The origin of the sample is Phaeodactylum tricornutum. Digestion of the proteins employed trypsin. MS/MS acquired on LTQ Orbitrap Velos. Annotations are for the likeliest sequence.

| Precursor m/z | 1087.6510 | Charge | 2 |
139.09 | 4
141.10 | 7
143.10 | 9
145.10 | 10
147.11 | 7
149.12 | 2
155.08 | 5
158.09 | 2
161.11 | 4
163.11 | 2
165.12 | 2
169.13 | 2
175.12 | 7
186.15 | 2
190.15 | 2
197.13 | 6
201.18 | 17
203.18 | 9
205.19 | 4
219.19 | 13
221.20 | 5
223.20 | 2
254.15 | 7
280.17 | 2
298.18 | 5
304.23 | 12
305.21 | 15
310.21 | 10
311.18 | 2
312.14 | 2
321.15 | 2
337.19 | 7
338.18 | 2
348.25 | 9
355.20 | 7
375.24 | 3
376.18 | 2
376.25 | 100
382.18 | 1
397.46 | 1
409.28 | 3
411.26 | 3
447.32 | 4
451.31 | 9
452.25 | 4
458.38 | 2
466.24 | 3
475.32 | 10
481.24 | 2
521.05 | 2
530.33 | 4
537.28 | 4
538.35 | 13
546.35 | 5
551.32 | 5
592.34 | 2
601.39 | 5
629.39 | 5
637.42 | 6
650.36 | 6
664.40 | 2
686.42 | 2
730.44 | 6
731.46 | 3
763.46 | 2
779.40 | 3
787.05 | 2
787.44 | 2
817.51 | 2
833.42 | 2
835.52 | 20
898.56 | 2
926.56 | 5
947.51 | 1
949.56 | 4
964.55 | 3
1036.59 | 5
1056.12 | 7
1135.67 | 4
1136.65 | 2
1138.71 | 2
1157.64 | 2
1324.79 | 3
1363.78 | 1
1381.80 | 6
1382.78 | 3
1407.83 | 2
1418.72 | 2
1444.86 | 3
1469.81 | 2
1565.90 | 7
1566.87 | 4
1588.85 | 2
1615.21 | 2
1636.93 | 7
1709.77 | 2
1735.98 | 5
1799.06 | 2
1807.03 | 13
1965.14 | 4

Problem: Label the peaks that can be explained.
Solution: 376.25 b1 | 835.52 y5 | 305.21 cleaved tag | 538.35 y2 | 310.21 int. PVI | 451.31 y1 | 348.25 a1 | 355.20 int. PGVT | 254.15 int. PGV | 1636.93 b14 | 730.44 b5 | 637.42 y3 | 298.18 int. VTP | 629.39 b4 | 1036.59 y7 | 551.32 int. PGVTPV | 601.39 a4 | 926.56 b7 | 949.56 y6 | 1135.67 y8 | 530.33 b3 | 409.28 int. PVIV | 411.26 int. TPVI | 1444.86 y11 | 1799.06 y15 | 817.51 y5-H2O | 898.56 a7 | 280.17 int. VTP-H2O | 1138.71 b9

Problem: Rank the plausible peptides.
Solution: [+304.2054]-APGVTPVIVSNPTVSK[+304.2054] (confident, 99%)

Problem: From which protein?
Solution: Gfo/Idh/MocA-like oxidoreductase N-terminal domain-containing protein (PTTT1_LOCUS8207, A0A8J9SPY9), residues 33 to 48.

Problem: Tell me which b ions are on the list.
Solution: b1, b3, b4, b5, b7, b9 and b14.

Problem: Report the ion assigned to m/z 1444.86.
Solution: What appears at m/z 1444.86 is y11, namely the last 11 residues (PVIVSNPTVSK), charge 1+.